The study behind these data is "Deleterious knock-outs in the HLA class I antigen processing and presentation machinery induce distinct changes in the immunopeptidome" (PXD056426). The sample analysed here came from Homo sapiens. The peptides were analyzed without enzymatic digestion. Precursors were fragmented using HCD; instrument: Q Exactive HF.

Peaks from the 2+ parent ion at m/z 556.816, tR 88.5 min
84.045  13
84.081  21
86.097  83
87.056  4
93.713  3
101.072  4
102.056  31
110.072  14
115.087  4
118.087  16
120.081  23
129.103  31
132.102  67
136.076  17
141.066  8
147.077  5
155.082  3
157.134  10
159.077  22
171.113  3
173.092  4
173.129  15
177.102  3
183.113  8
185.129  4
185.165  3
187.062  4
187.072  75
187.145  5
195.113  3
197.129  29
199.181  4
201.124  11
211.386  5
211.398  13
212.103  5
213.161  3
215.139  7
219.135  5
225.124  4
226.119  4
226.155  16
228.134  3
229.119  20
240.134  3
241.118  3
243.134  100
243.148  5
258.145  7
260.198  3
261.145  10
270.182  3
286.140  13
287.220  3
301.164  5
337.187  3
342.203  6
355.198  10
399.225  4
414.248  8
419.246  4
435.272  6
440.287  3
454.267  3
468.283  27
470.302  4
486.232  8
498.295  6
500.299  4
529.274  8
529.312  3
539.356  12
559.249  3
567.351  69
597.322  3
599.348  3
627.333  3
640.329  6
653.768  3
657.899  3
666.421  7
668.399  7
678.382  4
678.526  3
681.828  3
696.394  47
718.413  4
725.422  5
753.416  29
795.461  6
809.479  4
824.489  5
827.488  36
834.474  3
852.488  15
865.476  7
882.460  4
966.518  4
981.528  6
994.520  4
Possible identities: {"GEVPKELVEL": "confident"}
Modifications: none | Monoisotopic mass: 1111.6125 Da | Explained intensity: 67% | Backbone bonds with an ion: 6 of 9 | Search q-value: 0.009 | Protein match: Remodeling and spacing factor 1 (RSF1, Q96T23) | Organism: Homo sapiens | Observed mass: 1111.617 Da
Peak annotations: 243.134 [y2-H2O+] | 86.097 [imm(L/I)] | 187.072 [b2+] | 567.351 [int PKELV] | 132.102 [y1+] | 696.394 [int PKELVE] | 827.488 [y7+] | 102.056 [imm(E)] | 753.416 [b7+] | 197.129 [int VP] | 468.283 [int PKEL] | 159.077 [a2+] | 84.081 [imm(K-NH3)] | 229.119 [int EV] | 226.155 [int PK] | 852.488 [b8+] | 286.140 [b3+] | 84.045 [imm(E-H2O)] | 201.124 [int EV-CO] | 261.145 [y2+] | 355.198 [int PKE] | 414.248 [y7++] | 258.145 [a3+] | 342.203 [y3-H2O+] | 640.329 [b6+] | 981.528 [b9+] | 725.422 [a7+] | 824.489 [a8+] | 470.302 [int KELV] | 809.479 [y7-H2O+] | 213.161 [int LV] | 185.165 [int LV-CO] | 454.267 [int EVPK] | 337.187 [int PKE-H2O] | 834.474 [b8-H2O+]